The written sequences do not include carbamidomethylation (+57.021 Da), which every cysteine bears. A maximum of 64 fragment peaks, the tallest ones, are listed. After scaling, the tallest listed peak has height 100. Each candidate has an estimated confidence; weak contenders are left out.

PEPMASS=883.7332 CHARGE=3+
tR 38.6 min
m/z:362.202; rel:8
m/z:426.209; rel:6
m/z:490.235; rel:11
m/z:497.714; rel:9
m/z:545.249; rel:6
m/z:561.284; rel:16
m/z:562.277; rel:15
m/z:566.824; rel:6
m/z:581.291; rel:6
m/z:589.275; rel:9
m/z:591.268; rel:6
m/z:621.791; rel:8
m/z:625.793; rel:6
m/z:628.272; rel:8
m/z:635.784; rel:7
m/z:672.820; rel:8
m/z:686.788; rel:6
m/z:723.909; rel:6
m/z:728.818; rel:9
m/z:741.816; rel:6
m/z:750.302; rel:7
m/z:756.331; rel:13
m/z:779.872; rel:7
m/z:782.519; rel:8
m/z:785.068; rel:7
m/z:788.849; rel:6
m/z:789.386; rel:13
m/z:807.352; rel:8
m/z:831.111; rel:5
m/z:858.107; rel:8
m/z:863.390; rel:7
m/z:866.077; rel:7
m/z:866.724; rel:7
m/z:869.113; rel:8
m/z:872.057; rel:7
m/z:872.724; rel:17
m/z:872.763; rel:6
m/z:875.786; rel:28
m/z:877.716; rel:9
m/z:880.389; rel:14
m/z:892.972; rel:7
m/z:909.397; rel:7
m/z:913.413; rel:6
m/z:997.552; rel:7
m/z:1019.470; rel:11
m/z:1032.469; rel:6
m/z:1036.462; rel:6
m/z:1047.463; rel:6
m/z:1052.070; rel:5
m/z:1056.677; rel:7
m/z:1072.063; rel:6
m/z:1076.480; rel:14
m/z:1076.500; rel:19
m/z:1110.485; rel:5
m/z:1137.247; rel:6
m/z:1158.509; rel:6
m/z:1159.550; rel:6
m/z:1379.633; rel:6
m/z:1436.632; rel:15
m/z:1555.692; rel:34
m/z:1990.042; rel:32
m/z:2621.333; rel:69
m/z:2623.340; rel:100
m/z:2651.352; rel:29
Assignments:
* 426.21 = b(4)-H2O
* 490.24 = y(3)
* 561.28 = y(4)
* 581.29 = b(5)
* 589.28 = y(10)^2+
* 635.78 = b(12)^2+
* 789.39 = y(6)
* 877.72 = precursor-H2O^3+
* 880.39 = b(17)^2+
* 913.41 = b(9)
* 1019.47 = y(8)
* 1076.50 = y(9)
* 1159.55 = y(10)-H2O
* 1379.63 = y(12)
* 1555.69 = b(15)-H2O
Call: AWSVHGSGMDELTTTGETEVAEWR
Chance of being right: 0.90
Elemental formula: C113H169N31O41S | Monoisotopic mass: 2648.1813 Da | Mass error: -1.3 ppm | Cleavages seen: 10 of 23 | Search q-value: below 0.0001 | Source protein: Anthranilate phosphoribosyltransferase (trpD, B8GWP8) | Protein positions: 217-240 | Protein's organism: Caulobacter vibrioides | Precursor neutral mass: 2648.178 Da | Order not fixed by the main ion series: A1-H5, G6-M9, D10-L12, E19-V20, E22-R24

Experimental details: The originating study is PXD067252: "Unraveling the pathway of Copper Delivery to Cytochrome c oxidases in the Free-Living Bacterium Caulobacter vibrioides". Species: Caulobacter vibrioides NA1000. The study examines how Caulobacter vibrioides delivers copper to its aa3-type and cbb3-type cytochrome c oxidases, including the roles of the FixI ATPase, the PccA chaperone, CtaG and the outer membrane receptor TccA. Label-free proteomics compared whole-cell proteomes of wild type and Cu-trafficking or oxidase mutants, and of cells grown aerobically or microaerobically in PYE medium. Sample details: strain: NA1000; material: whole cells. The proteins were cleaved with trypsin. Run on timsTOF Pro.